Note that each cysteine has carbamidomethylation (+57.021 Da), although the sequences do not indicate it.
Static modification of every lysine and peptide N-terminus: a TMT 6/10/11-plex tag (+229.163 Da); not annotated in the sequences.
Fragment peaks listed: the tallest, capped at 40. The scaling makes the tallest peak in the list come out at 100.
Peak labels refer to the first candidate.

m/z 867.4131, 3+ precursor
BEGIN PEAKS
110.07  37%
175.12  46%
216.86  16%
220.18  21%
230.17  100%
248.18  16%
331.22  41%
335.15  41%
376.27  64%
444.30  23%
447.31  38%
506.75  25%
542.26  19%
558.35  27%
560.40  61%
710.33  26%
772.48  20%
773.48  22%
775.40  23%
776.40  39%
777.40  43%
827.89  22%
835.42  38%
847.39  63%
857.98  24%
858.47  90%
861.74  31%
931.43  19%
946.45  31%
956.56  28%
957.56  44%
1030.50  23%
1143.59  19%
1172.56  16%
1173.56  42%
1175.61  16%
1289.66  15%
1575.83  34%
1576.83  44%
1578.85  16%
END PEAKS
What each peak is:
| m/z | ion |
|---|---|
| 230.17 | tag ion |
| 847.39 | y6 |
| 175.12 | y1 |
| 335.15 | y2 |
| 110.07 | H immonium |
| 861.74 | precursor-NH3 3+ |
| 946.45 | y7 |
| 710.33 | y5 |
| 1030.50 | b7 |
| 827.89 | b12 2+ |
| 931.43 | b6 |
| 542.26 | y8 2+ |
| 1143.59 | b8 |
Proposed sequence: NQNDETVLVCDHVHFVECR
Confidence in the match: 0.99
PTMs: only the fixed ones
Precursor error: +2.5 ppm
Share of listed intensity explained: 35%
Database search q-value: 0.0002
Organism: Oceanidesulfovibrio marinus
Order not fixed by the main ion series: N1-T6, V9-D11, F15-E17
Probably mixed in: TLNGCPSPDIAK [z=2] - y1 376.27, b2 444.30, y2 447.31, b3 558.35, y3 560.40, y5 772.48, b5 775.40, y7 956.56

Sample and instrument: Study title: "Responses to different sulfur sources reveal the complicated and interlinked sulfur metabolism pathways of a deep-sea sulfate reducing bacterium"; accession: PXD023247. Derived from Oceanidesulfovibrio marinus. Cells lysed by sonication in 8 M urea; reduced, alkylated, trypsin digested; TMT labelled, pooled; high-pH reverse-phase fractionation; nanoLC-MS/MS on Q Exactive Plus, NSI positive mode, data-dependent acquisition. Conditions of this sample: run type: fraction series; strain: CS1; material: cells. Enzyme: trypsin. Fragmentation: HCD; instrument: Q Exactive Plus.